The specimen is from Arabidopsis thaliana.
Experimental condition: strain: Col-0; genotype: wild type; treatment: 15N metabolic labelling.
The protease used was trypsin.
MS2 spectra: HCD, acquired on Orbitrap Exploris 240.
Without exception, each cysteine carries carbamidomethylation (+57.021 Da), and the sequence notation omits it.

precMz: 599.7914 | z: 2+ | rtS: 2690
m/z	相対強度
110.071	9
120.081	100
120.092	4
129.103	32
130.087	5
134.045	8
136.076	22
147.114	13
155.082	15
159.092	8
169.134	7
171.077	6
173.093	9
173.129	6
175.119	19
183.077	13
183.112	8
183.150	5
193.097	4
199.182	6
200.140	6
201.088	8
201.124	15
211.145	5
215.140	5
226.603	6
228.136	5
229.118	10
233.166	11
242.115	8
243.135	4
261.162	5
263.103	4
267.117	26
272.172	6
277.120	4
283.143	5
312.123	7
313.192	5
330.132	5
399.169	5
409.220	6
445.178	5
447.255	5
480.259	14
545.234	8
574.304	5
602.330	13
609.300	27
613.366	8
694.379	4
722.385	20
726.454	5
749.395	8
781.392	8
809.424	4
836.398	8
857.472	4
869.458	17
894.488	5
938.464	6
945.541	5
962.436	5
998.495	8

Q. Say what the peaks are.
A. 175.119 y1 | 409.220 y3 | 480.259 y4 | 609.300 y5 | 722.385 y6 | 869.458 y7 | 998.495 y8 | 201.088 b2 | 330.132 b3 | 183.077 b2-H2O | 312.123 b3-H2O | 173.093 a2 | 120.081 imm. F

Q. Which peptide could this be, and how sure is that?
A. EAEFLEASFR
ID confidence: almost certain, 99%
Next best: none found

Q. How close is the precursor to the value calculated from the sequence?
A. The calculated value is m/z 599.7906, and the resulting error is +1.4 ppm.

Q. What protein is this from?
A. (thale cress) hypothetical protein (AT9943_LOCUS18461, A0A7G2F653), residues 740 to 749; the same sequence is also encoded elsewhere (other genes: 6).